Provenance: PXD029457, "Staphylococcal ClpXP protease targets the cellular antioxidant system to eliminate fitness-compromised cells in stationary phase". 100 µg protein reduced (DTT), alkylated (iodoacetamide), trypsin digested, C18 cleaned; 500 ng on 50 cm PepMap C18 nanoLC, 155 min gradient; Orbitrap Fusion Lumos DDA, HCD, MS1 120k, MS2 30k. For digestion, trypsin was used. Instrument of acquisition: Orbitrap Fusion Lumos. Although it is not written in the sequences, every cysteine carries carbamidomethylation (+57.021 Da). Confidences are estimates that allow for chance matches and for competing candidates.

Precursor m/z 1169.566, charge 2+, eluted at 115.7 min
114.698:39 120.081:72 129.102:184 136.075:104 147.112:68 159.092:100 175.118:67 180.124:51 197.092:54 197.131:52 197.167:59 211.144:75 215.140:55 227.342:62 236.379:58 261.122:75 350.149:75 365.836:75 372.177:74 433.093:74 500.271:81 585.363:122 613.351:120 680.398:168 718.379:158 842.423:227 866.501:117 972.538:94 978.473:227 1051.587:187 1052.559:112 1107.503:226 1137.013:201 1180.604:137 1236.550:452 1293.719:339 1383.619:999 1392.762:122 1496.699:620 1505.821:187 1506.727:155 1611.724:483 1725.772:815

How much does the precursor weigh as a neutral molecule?
2337.117 Da, found by subtracting 1.00728 from the m/z and multiplying the difference by 2.

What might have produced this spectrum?
KLEEINDIFEEMENGTITGR [99%]

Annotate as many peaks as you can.
imm(F) (120.081) | y1 (175.118) | int TI (215.140) | int LEE (372.177) | b4 (500.271) | a5 (585.363) | b5 (613.351) | y7 (718.379) | b7 (842.423) | y9 (978.473) | y10 (1107.503) | y11 (1236.550) | y12 (1383.619) | y13 (1496.699) | y14 (1611.724) | y15 (1725.772)

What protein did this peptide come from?
Alcohol dehydrogenase (adhP, A0ABD6JGF8), residues 312 to 331 (not unique: other genes encoding it, 2).

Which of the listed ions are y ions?
y1, y7, y9, y10, y11, y12, y13, y14 and y15.

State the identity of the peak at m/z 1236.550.
m/z 1236.550 is y11: the last 11 residues (EEMENGTITGR), charge 1+.